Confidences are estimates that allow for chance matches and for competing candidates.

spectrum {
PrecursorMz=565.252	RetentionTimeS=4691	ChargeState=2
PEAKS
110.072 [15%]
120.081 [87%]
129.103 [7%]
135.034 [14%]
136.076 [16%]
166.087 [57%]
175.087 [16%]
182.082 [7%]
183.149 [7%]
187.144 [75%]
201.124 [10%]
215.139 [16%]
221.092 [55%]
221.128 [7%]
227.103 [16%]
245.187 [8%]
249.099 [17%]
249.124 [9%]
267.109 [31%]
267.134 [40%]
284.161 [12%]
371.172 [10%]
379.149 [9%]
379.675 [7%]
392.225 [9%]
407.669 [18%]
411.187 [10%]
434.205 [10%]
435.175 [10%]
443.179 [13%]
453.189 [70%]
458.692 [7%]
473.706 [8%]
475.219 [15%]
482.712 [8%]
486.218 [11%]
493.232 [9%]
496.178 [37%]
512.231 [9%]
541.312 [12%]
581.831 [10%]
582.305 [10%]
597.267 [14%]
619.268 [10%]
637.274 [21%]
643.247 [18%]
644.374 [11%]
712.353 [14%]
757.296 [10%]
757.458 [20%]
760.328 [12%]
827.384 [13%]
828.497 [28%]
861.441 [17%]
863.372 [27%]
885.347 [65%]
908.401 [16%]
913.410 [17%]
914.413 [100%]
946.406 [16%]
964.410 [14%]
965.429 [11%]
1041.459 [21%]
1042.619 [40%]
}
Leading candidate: EHWPSPETF [confident]
Mods: none | Monoisotopic mass: 1128.4876 Da | Bond coverage: 5 of 8 | Protein match: Thromboxane-A synthase (TBXAS1, P24557) | Species: Homo sapiens | Observed mass: 1128.489 Da | Residues the ladder does not order: E1-H2, P4-S5, P6-E7
Ions assigned: 166.087 (y_1); 267.134 (y_2); 493.232 (y_4); 267.109 (b_2); 453.189 (b_3); 637.274 (b_5); 863.372 (b_7); 964.410 (b_8); 482.712 (b_8(2+)); 249.124 (y_2-H2O); 475.219 (y_4-H2O); 249.099 (b_2-H2O); 435.175 (b_3-H2O); 619.268 (b_5-H2O); 946.406 (b_8-H2O); 473.706 (b_8-H2O(2+)); 371.172 (int(WPS)); 411.187 (int(PSPE)); 110.072 (immonium H); 120.081 (immonium F)
Probable second peptide in the scan: HQDDFNQLL, charge 2, m/z 565.27; its peaks: 245.187 (y_2); 496.178 (b_4); 643.247 (b_5); 757.296 (b_6); 885.347 (b_7)

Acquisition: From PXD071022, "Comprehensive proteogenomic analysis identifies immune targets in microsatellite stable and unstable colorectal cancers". Sample: Homo sapiens. Digestion: none; peptides measured without protease treatment. The spectra were recorded on Orbitrap Ascend.